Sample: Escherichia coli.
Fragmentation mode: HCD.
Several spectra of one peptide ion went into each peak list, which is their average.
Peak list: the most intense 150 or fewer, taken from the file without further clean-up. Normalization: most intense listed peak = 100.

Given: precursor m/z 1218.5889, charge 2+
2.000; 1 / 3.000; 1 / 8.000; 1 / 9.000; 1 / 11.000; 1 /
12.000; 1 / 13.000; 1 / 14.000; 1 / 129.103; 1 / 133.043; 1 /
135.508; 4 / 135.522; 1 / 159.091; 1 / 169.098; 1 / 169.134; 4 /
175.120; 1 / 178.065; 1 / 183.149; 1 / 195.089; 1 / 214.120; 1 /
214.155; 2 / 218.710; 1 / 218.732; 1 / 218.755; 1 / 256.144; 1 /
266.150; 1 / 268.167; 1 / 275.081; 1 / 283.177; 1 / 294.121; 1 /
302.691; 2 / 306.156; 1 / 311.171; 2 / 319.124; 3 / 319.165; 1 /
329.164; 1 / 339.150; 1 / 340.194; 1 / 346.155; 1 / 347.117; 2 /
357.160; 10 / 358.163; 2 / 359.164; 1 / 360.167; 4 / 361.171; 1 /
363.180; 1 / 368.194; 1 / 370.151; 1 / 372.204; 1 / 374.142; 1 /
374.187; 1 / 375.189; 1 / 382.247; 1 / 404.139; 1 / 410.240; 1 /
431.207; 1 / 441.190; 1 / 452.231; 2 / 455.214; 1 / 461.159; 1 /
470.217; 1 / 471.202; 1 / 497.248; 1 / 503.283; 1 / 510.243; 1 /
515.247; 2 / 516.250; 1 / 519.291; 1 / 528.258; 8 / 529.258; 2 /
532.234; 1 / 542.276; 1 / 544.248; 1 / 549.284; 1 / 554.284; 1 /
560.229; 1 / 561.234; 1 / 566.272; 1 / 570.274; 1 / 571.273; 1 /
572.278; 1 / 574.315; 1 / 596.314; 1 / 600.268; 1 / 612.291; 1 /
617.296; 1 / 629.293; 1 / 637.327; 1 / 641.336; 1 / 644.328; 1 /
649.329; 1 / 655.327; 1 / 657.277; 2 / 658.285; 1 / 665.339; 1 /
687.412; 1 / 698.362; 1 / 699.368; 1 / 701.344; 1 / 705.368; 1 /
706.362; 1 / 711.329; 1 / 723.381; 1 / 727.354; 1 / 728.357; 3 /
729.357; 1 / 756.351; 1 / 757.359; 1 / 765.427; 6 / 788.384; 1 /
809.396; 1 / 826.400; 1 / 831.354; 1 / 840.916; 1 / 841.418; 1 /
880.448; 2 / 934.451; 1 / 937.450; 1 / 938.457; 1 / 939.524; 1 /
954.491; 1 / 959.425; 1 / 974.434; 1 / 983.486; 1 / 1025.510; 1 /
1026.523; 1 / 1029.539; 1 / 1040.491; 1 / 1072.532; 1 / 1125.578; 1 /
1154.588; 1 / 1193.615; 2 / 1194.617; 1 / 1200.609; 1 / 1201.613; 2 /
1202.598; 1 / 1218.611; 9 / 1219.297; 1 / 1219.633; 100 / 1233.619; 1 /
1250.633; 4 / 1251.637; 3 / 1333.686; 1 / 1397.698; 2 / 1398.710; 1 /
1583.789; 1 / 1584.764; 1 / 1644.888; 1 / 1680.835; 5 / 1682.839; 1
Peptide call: GGVPVC[Carbamidomethyl]WPWFGPAAQQGLPAHGF (firm, 99%)
Formula: C116H158N30O27S
Calculated mass: 2435.1633 Da
Backbone bonds with an ion: 16 of 22
Order taken from the database: G1-V3, P12-A13, H21-F23
Annotation:
ion	m/z
y3	360.167
y4	431.207
y5	528.258
y6	641.336
y7	698.362
y9	954.491
y10	1025.510
y12	1193.615
y13	1250.633
y14	1397.698
y15	1583.789
y16	1680.835
y16^2+	840.916
b3	214.120
b4	311.171
b5	410.240
b6	570.274
b7	756.351
y8-NH3	809.396
y9-NH3	937.450
y13-NH3	1233.619
y13-NH3^2+	617.296
a4	283.177
a5	382.247
a6	542.276
a7	728.357
int(GLP)	268.167
int(PAH)	306.156
int(PVC[Carbamidomethyl])	357.160
int(PAHG)	363.180
int(PAAQ)	368.194
int(WPW)	470.217
immonium C(cam)	133.043
immonium W	159.091
int(PVC[Carbamidomethyl]) iso1	358.163
int(PVC[Carbamidomethyl]) iso2	359.164
y3 iso1	361.171
y5 iso1	529.258
b6 iso1	571.273
y7 iso1	699.368
a7 iso1	729.357
b7 iso1	757.359
y16^2+ iso1	841.418
y9-NH3 iso1	938.457
y10 iso1	1026.523
y12 iso1	1194.617
y13 iso1	1251.637
y14 iso1	1398.710